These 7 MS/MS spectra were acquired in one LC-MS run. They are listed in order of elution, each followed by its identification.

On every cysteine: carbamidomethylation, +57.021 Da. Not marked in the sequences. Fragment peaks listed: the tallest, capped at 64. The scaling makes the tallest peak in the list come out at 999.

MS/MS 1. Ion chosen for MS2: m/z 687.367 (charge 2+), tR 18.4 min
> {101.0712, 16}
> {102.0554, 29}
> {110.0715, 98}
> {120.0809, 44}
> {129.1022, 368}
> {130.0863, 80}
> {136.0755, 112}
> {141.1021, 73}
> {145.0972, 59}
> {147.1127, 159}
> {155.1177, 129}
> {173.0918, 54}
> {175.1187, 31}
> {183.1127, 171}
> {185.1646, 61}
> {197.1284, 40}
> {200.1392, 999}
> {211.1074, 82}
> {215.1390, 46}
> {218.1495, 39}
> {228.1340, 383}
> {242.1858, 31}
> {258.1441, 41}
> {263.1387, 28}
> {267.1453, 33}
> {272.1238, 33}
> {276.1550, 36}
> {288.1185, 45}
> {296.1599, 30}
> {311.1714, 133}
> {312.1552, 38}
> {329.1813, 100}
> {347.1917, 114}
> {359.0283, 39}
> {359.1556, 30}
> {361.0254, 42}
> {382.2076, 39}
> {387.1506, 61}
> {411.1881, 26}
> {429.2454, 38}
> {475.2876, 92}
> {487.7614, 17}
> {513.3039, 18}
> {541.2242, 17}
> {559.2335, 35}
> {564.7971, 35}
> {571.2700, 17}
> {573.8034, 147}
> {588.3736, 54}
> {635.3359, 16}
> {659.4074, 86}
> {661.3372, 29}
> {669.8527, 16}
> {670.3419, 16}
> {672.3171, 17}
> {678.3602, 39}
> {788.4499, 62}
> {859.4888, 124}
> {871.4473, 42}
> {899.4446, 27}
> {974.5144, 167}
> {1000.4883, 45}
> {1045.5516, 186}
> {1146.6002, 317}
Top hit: NLTADAEALKAEK - very strong, 99%
Organism: Roseburia intestinalis
Order not shown by the fragments: N1-L2
Fragment annotation:
E immonium: 102.0554
y(1)-H2O: 129.1022
y(1)-NH3: 130.0863
int(TA-CO): 145.0972
y(1): 147.1127
int(TA): 173.0918
int(LT-H2O): 197.1284
a(2): 200.1392
b(2)-NH3: 211.1074
int(LT): 215.1390
b(2): 228.1340
int(LK): 242.1858
y(2)-H2O: 258.1441
int(AEA): 272.1238
y(2): 276.1550
int(TAD): 288.1185
b(3)-H2O: 311.1714
b(3)-NH3: 312.1552
b(3): 329.1813
y(3): 347.1917
int(TADA): 359.1556
b(4)-H2O: 382.2076
int(ADAE): 387.1506
y(4): 475.2876
y(9)++: 487.7614
y(11)-H2O++: 564.7971
y(11)++: 573.8034
y(5): 588.3736
y(6): 659.4074
precursor-H2O++: 678.3602
y(7): 788.4499
y(8): 859.4888
a(9): 871.4473
b(9): 899.4446
y(9): 974.5144
y(10): 1045.5516
y(11): 1146.6002

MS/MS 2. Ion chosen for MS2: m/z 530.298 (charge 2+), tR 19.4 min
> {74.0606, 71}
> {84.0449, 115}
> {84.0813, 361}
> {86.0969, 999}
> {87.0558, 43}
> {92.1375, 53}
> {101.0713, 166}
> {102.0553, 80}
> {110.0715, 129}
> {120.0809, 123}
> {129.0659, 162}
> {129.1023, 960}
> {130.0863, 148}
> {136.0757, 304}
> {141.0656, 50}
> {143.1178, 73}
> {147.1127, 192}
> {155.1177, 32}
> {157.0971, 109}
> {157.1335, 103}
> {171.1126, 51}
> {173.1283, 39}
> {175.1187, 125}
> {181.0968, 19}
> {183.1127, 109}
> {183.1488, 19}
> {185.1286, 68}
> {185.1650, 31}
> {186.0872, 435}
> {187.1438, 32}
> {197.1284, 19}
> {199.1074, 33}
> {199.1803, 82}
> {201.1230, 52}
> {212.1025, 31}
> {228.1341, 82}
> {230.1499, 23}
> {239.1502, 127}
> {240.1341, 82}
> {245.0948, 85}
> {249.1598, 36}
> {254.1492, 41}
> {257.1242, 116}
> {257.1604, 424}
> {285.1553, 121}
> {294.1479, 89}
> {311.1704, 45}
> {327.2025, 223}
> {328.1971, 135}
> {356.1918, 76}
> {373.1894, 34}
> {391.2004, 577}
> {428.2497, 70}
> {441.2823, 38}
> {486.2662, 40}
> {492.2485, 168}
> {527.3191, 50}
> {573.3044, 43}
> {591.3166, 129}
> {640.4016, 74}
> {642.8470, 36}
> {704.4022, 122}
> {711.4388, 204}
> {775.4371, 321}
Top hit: GAGVAIVTPM(+15.99)K - very strong, 99%
Organism: Roseburia intestinalis
Order not shown by the fragments: G1-A2
Fragment annotation:
T immonium: 74.0606
K-NH3 immonium: 84.0813
L/I immonium: 86.0969
a(2): 101.0713
b(2): 129.0659
y(1)-H2O: 129.1023
y(1)-NH3: 130.0863
int(VA-CO): 143.1178
y(1): 147.1127
int(GV): 157.0971
int(AI-CO): 157.1335
int(VA): 171.1126
int(VT-CO): 173.1283
int(TP-H2O): 181.0968
int(VT-H2O): 183.1127
int(AI): 185.1286
b(3): 186.0872
int(TP): 199.1074
int(VT): 201.1230
int(AGV): 228.1341
y(2)-CH4SO: 230.1499
int(PM(+15.99)): 245.0948
a(4): 257.1604
b(4): 285.1553
y(2): 294.1479
y(3)-CH4SO: 327.2025
a(5): 328.1971
b(5): 356.1918
y(3)-H2O: 373.1894
y(3): 391.2004
y(4)-CH4SO: 428.2497
y(4): 492.2485
y(5)-CH4SO: 527.3191
y(5)-H2O: 573.3044
y(5): 591.3166
y(6)-CH4SO: 640.4016
y(6): 704.4022
y(7)-CH4SO: 711.4388
y(7): 775.4371

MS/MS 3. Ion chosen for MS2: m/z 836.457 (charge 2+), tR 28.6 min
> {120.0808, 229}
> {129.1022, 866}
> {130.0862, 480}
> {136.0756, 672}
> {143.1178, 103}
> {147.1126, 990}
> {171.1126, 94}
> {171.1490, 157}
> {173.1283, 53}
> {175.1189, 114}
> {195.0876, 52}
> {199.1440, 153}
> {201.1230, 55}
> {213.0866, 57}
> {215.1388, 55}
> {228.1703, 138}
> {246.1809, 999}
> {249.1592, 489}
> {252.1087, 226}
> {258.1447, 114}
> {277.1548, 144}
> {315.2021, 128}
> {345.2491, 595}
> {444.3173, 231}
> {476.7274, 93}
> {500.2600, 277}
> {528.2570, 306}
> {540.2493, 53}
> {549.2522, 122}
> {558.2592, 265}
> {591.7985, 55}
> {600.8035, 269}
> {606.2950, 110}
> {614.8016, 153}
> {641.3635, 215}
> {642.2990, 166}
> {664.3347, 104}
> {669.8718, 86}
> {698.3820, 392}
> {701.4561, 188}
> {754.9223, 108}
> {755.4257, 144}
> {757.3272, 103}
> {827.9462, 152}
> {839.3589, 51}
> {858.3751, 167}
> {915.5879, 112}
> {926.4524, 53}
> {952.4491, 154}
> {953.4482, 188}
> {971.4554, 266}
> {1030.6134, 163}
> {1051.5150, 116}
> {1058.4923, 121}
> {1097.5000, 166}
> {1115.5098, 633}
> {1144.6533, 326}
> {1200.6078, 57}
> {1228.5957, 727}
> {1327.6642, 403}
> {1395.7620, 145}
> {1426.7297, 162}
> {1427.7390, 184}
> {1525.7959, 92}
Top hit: YLGGHNDTISGIVVVK - very strong, 99%
Organism: Roseburia intestinalis
Order not shown by the fragments: none
Fragment annotation:
y(1)-H2O: 129.1022
y(1)-NH3: 130.0862
Y immonium: 136.0756
int(LG-CO): 143.1178
y(1): 147.1126
int(LG): 171.1126
int(VV-CO): 171.1490
int(IS-CO): 173.1283
int(GH): 195.0876
int(VV): 199.1440
int(IS): 201.1230
int(TI): 215.1388
y(2)-H2O: 228.1703
y(2): 246.1809
a(2): 249.1592
int(HN): 252.1087
int(ISG): 258.1447
b(2): 277.1548
y(3): 345.2491
y(4): 444.3173
a(5): 500.2600
b(5): 528.2570
b(11)-H2O++: 549.2522
b(11)++: 558.2592
b(12)++: 614.8016
y(12)++: 641.3635
b(6): 642.2990
b(13)++: 664.3347
y(13)++: 669.8718
y(14)++: 698.3820
y(7): 701.4561
y(15)++: 754.9223
y(15)++ iso1: 755.4257
b(7): 757.3272
precursor-NH3++: 827.9462
b(8): 858.3751
y(9): 915.5879
b(9)-H2O: 953.4482
b(9): 971.4554
y(10): 1030.6134
b(10): 1058.4923
b(11)-H2O: 1097.5000
b(11): 1115.5098
y(11): 1144.6533
a(12): 1200.6078
b(12): 1228.5957
b(13): 1327.6642
y(14): 1395.7620
b(14): 1426.7297
b(14) iso1: 1427.7390
b(15): 1525.7959

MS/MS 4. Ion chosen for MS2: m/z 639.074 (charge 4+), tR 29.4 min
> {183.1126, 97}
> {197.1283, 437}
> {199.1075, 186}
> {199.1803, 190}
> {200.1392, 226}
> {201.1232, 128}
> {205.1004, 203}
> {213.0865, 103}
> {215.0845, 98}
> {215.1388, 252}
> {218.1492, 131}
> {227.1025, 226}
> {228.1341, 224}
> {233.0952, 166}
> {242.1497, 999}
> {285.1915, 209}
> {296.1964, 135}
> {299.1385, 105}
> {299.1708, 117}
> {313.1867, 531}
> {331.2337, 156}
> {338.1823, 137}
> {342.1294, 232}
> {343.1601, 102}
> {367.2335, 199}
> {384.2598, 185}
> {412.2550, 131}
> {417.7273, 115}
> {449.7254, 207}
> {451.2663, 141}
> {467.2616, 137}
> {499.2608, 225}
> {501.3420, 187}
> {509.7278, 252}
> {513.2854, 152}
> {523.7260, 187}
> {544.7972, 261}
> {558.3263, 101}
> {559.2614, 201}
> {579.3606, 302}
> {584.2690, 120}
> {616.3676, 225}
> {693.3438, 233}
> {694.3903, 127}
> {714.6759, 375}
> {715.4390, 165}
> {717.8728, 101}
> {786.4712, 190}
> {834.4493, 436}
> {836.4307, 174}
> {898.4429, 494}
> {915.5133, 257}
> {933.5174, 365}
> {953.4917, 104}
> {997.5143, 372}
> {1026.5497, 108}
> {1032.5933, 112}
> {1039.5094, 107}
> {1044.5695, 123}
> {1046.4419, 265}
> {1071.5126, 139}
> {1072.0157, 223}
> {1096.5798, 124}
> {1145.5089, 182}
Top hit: GLAAVPEDNKEDAFVVGM(+15.99)DKIYR - strong, 90%
Organism: Roseburia intestinalis
Order not shown by the fragments: G1-A3, P6-F14, G17-M18, Y22-R23
Fragment annotation:
b(3): 242.1497
a(4): 285.1915
b(4): 313.1867
y(2): 338.1823
int(PED): 342.1294
a(5): 384.2598
b(5): 412.2550
y(7)-CH4SO++: 417.7273
y(7)++: 449.7254
y(3): 451.2663
y(8)-CH4SO++: 467.2616
y(8)++: 499.2608
y(4): 579.3606
int(PEDNK): 584.2690
y(5): 694.3903
y(18)+++: 714.6759
y(7)-CH4SO: 834.4493
y(7): 898.4429
y(8)-CH4SO: 933.5174
y(8): 997.5143
y(18)-CH4SO++: 1039.5094
y(18)++: 1071.5126
y(18)++ iso1: 1072.0157
y(9): 1096.5798

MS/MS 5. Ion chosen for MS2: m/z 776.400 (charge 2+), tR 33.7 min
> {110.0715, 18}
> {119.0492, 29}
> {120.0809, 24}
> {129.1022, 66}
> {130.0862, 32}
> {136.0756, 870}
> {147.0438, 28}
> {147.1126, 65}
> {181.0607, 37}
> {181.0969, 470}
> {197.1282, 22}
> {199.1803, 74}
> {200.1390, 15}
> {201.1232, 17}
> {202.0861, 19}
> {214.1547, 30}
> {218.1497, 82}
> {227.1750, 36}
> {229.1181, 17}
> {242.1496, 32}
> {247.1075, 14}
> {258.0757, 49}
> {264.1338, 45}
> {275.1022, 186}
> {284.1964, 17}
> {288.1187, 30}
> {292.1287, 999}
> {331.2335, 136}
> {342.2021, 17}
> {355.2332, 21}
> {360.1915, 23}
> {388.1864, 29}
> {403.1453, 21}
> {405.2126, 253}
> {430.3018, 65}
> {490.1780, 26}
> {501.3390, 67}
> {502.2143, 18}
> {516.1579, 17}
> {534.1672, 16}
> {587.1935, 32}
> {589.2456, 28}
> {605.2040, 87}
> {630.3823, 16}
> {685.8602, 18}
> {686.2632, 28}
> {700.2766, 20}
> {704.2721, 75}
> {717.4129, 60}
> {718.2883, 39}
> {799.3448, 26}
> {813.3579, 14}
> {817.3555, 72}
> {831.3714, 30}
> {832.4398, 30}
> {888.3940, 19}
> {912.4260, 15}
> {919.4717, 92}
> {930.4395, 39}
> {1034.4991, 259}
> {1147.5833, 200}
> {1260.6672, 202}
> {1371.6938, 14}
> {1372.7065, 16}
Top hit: YQLIDSDSEAVLAK - very strong, 99%
Organism: Roseburia intestinalis
Order not shown by the fragments: Y1-Q2
Fragment annotation:
y(1)-H2O: 129.1022
y(1)-NH3: 130.0862
Y immonium: 136.0756
y(1): 147.1126
int(LI-CO): 199.1803
y(2)-H2O: 200.1390
y(2)-NH3: 201.1232
int(QL-CO): 214.1547
y(2): 218.1497
int(LI): 227.1750
int(ID): 229.1181
int(QL): 242.1496
a(2): 264.1338
b(2)-NH3: 275.1022
int(AVL): 284.1964
int(SEA): 288.1187
b(2): 292.1287
y(3): 331.2335
int(LID): 342.2021
int(QLI): 355.2332
b(3)-NH3: 388.1864
int(DSEA): 403.1453
b(3): 405.2126
y(4): 430.3018
y(5): 501.3390
y(6): 630.3823
y(13)-H2O++: 685.8602
y(7): 717.4129
y(8): 832.4398
y(9): 919.4717
y(10): 1034.4991
y(11): 1147.5833
y(12): 1260.6672
y(13)-NH3: 1371.6938
y(13)-NH3 iso1: 1372.7065

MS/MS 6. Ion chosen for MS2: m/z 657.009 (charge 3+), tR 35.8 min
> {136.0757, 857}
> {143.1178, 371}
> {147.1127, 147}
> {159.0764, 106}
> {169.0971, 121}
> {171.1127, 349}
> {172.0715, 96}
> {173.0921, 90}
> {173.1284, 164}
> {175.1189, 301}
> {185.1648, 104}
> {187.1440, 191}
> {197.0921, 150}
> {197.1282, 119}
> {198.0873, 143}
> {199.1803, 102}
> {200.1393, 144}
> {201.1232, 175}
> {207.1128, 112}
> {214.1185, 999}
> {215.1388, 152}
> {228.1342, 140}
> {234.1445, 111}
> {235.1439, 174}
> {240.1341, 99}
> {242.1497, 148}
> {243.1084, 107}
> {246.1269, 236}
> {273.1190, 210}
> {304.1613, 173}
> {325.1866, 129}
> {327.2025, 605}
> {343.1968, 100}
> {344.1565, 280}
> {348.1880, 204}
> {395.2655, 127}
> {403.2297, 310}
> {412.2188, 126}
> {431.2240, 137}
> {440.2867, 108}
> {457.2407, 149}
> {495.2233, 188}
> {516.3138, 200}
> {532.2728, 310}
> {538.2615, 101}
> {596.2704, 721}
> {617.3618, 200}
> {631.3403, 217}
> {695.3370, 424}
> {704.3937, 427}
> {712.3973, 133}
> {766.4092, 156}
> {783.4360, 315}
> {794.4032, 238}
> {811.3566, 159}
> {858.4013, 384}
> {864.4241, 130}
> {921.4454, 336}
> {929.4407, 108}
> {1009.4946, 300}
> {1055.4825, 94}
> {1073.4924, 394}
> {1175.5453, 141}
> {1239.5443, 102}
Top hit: VNLITGNAIGSAYVTM(+15.99)NSK - very strong, 99%
Order not shown by the fragments: V1-N2, T5-N7, G10-S11
Fragment annotation:
Y immonium: 136.0757
y(1): 147.1127
int(TG): 159.0764
int(GN): 172.0715
int(VT-CO): 173.1284
int(IT-CO): 187.1440
b(2)-NH3: 197.0921
int(IT-H2O): 197.1282
int(NL-CO): 200.1393
int(VT): 201.1232
b(2): 214.1185
int(IT): 215.1388
int(NL): 228.1342
y(2): 234.1445
int(GNA): 243.1084
int(TGN): 273.1190
b(3): 327.2025
int(TGNA): 344.1565
y(3): 348.1880
y(4)-CH4SO: 431.2240
b(4): 440.2867
y(4): 495.2233
y(5)-CH4SO: 532.2728
y(5): 596.2704
y(6)-CH4SO: 631.3403
y(6): 695.3370
b(7): 712.3973
b(8)-NH3: 766.4092
b(8): 783.4360
y(7)-CH4SO: 794.4032
y(7): 858.4013
y(8): 929.4407
y(10)-CH4SO: 1009.4946
y(10)-H2O: 1055.4825
y(10): 1073.4924
Probable co-eluting peptide: GLATLCIGGGM(+15.99)GCSTIVER (3+, m/z 656.65): b(2) 171.1127, y(1) 175.1189, b(3) 242.1497, y(2) 304.1613, b(4) 343.1968, y(3) 403.2297, y(4) 516.3138, y(5) 617.3618, y(6) 704.3937, y(7) 864.4241, y(8) 921.4454, y(12) 1239.5443

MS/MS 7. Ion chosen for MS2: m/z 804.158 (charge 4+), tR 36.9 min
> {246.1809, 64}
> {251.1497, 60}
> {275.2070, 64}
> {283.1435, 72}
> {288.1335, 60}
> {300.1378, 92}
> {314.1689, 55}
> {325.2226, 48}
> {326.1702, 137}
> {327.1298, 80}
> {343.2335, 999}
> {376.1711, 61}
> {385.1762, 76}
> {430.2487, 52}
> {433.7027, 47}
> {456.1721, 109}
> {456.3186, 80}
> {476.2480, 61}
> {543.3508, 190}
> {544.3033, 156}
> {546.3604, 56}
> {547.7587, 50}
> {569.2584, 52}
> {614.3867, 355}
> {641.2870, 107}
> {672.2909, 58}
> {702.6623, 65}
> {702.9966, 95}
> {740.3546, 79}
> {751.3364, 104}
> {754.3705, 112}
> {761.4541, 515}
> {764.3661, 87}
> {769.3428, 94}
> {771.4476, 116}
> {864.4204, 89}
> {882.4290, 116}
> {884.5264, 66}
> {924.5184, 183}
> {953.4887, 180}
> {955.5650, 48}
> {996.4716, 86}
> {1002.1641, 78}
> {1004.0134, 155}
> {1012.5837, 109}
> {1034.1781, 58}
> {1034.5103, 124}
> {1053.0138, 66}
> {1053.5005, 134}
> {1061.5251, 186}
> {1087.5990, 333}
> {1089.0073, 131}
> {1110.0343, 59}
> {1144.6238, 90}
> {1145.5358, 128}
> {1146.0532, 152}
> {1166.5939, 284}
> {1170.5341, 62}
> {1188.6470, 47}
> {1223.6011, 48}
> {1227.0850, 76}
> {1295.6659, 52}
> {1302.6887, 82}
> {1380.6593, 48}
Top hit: IPDNEGKQPLDTPIREDGENAYFASLPVK - very strong, 99%
Organism: Roseburia intestinalis
Order not shown by the fragments: P2-D3, N4-E5, G6-K7, P9-L10, P13-D17, G18-E19, V28-K29
Fragment annotation:
y(2): 246.1809
y(3)-H2O: 325.2226
b(3): 326.1702
int(PDN): 327.1298
y(3): 343.2335
int(PDNE): 456.1721
y(4): 456.3186
y(5): 543.3508
b(5): 569.2584
y(6): 614.3867
int(PDNEGK): 641.2870
b(20)+++: 740.3546
b(7): 754.3705
y(7): 761.4541
b(8)-H2O: 864.4204
b(8): 882.4290
y(8): 924.5184
y(17)++: 953.4887
y(18)++: 1004.0134
y(28)+++: 1034.1781
y(28)+++ iso1: 1034.5103
b(19)++: 1053.0138
y(19)++: 1061.5251
b(20)++: 1110.0343
b(21)++: 1145.5358
y(21)++: 1166.5939
b(22)++: 1227.0850
y(12): 1295.6659

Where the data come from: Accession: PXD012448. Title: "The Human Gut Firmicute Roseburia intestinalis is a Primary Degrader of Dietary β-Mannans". Species of origin: Roseburia intestinalis L1-82. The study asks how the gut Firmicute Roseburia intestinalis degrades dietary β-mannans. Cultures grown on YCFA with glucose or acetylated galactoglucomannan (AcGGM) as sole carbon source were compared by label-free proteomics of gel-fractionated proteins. Mid-exponential cultures; bead-beating lysis, TCA precipitation, SDS-PAGE cut into five slices, in-gel tryptic digestion, C18 ZipTip desalting; nanoLC-MS/MS on Q Exactive; MaxQuant label-free quantification. Recorded for this sample: strain: L1-82; genome: PRJNA30005; medium: YCFA with 0.5% glucose; time: mid-exponential phase. Proteins were proteolysed with trypsin. Which instrument and fragmentation? Q Exactive and HCD.